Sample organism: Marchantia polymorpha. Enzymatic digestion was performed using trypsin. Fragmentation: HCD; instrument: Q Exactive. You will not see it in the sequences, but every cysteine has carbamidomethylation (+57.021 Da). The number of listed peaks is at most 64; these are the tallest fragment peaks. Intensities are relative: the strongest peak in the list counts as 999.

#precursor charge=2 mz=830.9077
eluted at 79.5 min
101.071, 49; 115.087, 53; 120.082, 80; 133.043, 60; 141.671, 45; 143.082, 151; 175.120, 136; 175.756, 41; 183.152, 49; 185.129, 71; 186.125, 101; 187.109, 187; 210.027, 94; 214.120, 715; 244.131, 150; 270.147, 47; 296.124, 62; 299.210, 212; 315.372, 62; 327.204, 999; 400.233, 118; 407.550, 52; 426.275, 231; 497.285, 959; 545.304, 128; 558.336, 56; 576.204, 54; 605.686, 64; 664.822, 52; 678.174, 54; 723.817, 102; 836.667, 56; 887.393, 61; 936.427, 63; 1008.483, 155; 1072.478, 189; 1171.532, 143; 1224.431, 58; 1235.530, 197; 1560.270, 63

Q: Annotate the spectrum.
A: 101.07: Imm-Q | 115.09: a1 | 143.08: b1 | 175.12: y1 | 185.13: int(AL) | 186.13: a2 | 214.12: b2 | 299.21: a3 | 327.20: b3 | 400.23: y4 | 426.28: b4 | 497.29: y5 | 1072.48: y10

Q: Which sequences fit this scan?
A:
#1 [+43.0058]-VALVYGQM[+15.9949]NEPPGAR (good)

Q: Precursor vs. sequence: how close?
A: From the calculated m/z, 830.9092, an error of -1.8 ppm follows.